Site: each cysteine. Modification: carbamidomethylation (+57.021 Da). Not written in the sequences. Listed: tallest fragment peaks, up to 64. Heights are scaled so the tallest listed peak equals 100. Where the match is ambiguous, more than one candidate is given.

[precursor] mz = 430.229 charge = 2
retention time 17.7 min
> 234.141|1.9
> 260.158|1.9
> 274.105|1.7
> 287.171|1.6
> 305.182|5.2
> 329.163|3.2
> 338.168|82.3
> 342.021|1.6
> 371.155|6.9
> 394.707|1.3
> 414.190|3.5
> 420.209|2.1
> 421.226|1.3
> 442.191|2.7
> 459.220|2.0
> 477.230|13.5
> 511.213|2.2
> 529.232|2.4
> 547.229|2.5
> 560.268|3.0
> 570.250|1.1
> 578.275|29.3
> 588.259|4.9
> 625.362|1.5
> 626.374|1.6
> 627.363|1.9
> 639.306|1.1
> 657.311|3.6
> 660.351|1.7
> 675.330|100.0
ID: ALPTGDASK, confident
Modified residues: none
Calculated mass: 858.4447 Da
Share of listed intensity explained: 90%
Cleavages seen: 7 of 8
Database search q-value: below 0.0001
Matched peaks:
> 234.141|1.9 <y2>
> 260.158|1.9 <unknown>
> 274.105|1.7 <internal TGD>
> 287.171|1.6 <y3-18>
> 305.182|5.2 <y3>
> 329.163|3.2 <y7-18^2>
> 338.168|82.3 <y7^2>
> 342.021|1.6 <unknown>
> 371.155|6.9 <internal PTGD>
> 394.707|1.3 <y8^2>
> 414.190|3.5 <unknown>
> 420.209|2.1 <y4>
> 421.226|1.3 <parent-18^2>
> 442.191|2.7 <internal PTGDA>
> 459.220|2.0 <y5-18>
> 477.230|13.5 <y5>
> 511.213|2.2 <unknown>
> 529.232|2.4 <unknown>
> 547.229|2.5 <unknown>
> 560.268|3.0 <y6-18>
> 570.250|1.1 <unknown>
> 578.275|29.3 <y6>
> 588.259|4.9 <unknown>
> 625.362|1.5 <unknown>
> 626.374|1.6 <unknown>
> 627.363|1.9 <unknown>
> 639.306|1.1 <unknown>
> 657.311|3.6 <y7-18>
> 660.351|1.7 <unknown>
> 675.330|100.0 <y7>

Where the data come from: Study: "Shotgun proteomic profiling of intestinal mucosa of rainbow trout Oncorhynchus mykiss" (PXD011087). The analysed material came from Oncorhynchus mykiss. Conditions of this sample: material: posterior intestinal mucosa; treatment: mock exposure (sterile tryptic soya broth); time: 3 days post exposure; extract: FASP tryptic digest. Enzymatic digestion was performed using trypsin. Data were collected on TripleTOF 5600.